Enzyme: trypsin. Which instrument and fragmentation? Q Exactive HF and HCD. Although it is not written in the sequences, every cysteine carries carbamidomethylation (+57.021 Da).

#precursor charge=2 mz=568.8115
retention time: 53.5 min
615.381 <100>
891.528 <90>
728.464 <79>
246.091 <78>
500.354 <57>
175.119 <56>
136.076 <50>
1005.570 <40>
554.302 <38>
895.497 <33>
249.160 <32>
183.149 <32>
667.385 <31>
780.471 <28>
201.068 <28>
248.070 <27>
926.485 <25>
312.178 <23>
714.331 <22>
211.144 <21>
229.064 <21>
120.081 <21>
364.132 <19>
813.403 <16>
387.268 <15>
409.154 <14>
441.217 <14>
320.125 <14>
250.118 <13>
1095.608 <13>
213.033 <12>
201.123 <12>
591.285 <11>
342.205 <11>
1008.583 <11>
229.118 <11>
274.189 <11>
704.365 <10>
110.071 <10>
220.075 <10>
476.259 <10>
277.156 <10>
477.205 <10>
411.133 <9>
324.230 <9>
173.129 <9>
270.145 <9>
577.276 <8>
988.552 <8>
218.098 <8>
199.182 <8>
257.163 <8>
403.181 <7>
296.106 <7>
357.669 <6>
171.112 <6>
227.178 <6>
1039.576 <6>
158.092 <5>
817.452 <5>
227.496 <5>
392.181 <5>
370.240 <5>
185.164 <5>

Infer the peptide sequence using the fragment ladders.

Neutral precursor mass: 1135.608 Da, from m/z 568.8115 at charge 2+.

y ions: C-terminus first, starting mass water plus a proton (19.018):
y1 175.119: +156.101 = R
y2 274.189: +99.070 = V
y3 387.268: +113.079 = L/I
y4 500.354: +113.086 = L/I
y5 615.381: +115.027 = D
y6 728.464: +113.083 = L/I
y7 891.528: +163.064 = Y
y8 1005.570: +114.042 = N
How far from the last y ion to MH+? 131.05 = M

Start at 1.007 (a proton) and follow the b series from the N-terminus:
b2 246.091: +245.084 = possibly M + N (order not shown)
b3 409.154: +163.063 = Y

The peptide that matches is MNYLDILVR, with a calculated mass of 1135.606 Da. These steps cannot tell L from I.

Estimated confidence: confident, 99%
Ions assigned: 615.381 [y5], 891.528 [y7], 728.464 [y6], 246.091 [b2], 500.354 [y4], 175.119 [y1], 136.076 [imm Y], 1005.570 [y8], 249.160 [internal YL-CO], 229.064 [b2-NH3], 387.268 [y3], 409.154 [b3], 201.123 [internal LD-CO], 229.118 [internal LD], 274.189 [y2], 277.156 [internal YL], 988.552 [y8-NH3], 218.098 [a2], 257.163 [y2-NH3], 158.092 [y1-NH3], 392.181 [internal YLD], 370.240 [y3-NH3]